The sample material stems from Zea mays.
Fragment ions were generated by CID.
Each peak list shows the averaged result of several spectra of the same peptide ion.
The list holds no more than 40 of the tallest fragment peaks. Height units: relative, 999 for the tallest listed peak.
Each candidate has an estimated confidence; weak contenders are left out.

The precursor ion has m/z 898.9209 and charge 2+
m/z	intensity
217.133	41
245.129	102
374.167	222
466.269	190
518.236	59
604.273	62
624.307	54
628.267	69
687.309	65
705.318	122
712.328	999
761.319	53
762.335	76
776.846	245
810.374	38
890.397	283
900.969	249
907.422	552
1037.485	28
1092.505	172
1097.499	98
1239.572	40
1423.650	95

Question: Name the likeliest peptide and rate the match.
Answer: MLEPSFGQPGEC[Carbamidomethyl]FAVK
Probability: 99%

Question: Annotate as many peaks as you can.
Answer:
| m/z | ion |
|---|---|
| 624.31 | y5 |
| 810.37 | y7 +GE |
| 907.42 | y8 +P |
| 518.24 | y9 2+ +Q |
| 1092.51 | y10 +G |
| 1239.57 | y11 +F |
| 1423.65 | y13 +PS |
| 712.33 | y13 2+ |
| 776.85 | y14 2+ +E |
| 245.13 | b2 +ML |
| 374.17 | b3 +E |
| 705.32 | b6 +PSF |
| 762.34 | b7 +G |
| 890.40 | b8 +Q |
| 687.31 | b6-H2O |
| 217.13 | a2 |

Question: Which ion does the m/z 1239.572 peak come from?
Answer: m/z 1239.572 = y11; the last 11 residues (FGQPGECFAVK), charge 1+.

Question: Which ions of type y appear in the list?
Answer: y5, y7, y8, y9, y10, y11, y13 and y14.